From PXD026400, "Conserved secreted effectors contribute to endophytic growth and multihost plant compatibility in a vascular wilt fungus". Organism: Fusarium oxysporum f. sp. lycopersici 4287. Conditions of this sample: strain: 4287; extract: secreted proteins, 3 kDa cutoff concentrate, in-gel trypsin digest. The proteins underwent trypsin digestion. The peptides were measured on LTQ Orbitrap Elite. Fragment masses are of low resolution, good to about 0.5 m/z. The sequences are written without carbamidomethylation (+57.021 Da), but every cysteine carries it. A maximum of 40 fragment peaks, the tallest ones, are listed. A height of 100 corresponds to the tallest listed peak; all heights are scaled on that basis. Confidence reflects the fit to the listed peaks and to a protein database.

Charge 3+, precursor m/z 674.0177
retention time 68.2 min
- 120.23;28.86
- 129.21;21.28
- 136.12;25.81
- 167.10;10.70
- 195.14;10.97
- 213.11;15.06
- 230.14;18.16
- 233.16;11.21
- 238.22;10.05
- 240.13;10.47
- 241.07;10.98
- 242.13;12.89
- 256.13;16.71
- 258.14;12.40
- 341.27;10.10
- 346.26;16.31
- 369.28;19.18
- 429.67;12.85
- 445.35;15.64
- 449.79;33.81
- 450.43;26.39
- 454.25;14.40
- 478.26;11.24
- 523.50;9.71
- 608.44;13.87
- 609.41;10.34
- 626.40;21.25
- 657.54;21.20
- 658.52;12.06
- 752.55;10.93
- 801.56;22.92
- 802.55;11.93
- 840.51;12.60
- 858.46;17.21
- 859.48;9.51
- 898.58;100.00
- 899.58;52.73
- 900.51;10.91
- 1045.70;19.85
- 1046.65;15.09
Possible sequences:
* QEPSALYSVFPGSPDVAKK (confidence 0.90)
Mods: none
Chemical formula: C92H142N22O29
Theoretical neutral mass: 2019.0313 Da
Intensity explained: 67%
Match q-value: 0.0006
Source protein: Ubiquitin 3 binding protein But2 C-terminal domain-containing protein (FOXG_09557, A0A0J9VCM1)
Location: 41-59
Taxon: Fusarium oxysporum
Neutral mass: 2019.031 Da
Order not fixed by the main ion series: Q1-E2, P3-L6, Y7-V9, G12-S13, P14-D15, A17-K19
Peak assignments: 120.23 -> immonium F, 129.21 -> y1-H2O, 136.12 -> immonium Y, 230.14 -> a2, 240.13 -> b2-H2O, 241.07 -> b2-NH3, 258.14 -> b2, 346.26 -> y3, 445.35 -> y4, 449.79 -> y9^2, 523.50 -> y10^2, 626.40 -> b6, 657.54 -> y6, 658.52 -> y6 isotope, 801.56 -> y8, 802.55 -> y8 isotope, 858.46 -> b8-H2O, 898.58 -> y9, 899.58 -> y9 isotope, 1045.70 -> y10, 1046.65 -> y10 isotope